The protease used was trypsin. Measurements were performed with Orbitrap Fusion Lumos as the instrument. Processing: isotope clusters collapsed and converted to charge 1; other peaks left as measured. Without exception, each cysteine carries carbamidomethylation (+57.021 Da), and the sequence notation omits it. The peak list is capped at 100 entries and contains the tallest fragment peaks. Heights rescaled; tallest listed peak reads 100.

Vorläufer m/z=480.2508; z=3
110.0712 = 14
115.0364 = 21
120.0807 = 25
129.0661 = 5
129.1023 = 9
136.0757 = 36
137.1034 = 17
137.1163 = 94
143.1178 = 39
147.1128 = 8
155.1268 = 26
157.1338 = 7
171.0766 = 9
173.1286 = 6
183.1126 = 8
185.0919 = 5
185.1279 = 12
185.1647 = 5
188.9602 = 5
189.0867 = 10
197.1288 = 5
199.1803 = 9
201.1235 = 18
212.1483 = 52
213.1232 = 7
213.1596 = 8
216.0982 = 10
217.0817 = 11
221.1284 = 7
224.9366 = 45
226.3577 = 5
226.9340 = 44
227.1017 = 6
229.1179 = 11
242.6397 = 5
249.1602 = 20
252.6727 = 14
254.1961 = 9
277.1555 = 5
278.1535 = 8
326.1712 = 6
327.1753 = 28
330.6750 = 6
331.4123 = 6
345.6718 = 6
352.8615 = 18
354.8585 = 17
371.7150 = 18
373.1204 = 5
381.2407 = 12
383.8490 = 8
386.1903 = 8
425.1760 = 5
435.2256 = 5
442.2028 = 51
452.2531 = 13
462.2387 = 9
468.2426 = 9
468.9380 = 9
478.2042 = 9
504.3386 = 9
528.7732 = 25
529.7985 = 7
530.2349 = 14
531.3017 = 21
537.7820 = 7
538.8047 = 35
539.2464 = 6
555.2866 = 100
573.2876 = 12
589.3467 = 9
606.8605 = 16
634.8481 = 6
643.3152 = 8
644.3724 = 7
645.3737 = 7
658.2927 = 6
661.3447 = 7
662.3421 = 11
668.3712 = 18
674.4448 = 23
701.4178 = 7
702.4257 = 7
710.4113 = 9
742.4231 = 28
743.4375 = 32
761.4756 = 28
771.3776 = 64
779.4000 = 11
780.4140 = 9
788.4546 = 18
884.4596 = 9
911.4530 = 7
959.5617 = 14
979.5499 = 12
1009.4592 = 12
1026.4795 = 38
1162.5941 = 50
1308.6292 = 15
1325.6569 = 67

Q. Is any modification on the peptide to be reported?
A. Yes. What should be reported: a heavy SILAC label on K3 and a heavy SILAC label on K12.

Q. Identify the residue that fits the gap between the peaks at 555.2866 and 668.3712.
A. Difference 113.0846, in line with leucine or isoleucine (L/I) (residue mass 113.0841).

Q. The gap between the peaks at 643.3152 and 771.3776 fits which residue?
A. Subtraction gives 128.0624, which matches the residue mass of glutamine (Q) (128.0586).

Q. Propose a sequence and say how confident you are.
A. LYK[+8.0142]DDQLLDDGK[+8.0142]
Chance of being right: 99%

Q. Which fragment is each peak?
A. 136.0757 immonium Y, 137.1163 y1-H2O, 155.1268 y1, 212.1483 y2, 249.1602 a2, 277.1555 b2, 327.1753 y3, 386.1903 b6^2, 425.1760 y4-NH3, 442.2028 y4, 530.2349 int. YK[+8.0142]DD, 555.2866 y5, 573.2876 y10-NH3^2, 643.3152 b5, 668.3712 y6, 771.3776 b6, 779.4000 y7-NH3, 884.4596 b7, 911.4530 y8, 1009.4592 y9-NH3, 1026.4795 y9, 1162.5941 y10, 1308.6292 y11-NH3, 1325.6569 y11

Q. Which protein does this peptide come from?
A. Elongin-B (ELOB, Q15370), residues 44 to 55.

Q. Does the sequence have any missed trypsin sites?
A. No missed cleavages.

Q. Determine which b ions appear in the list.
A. b2, b5, b6 and b7.

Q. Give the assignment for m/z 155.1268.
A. m/z 155.1268 represents y1, namely the last residue (K), charge 1+.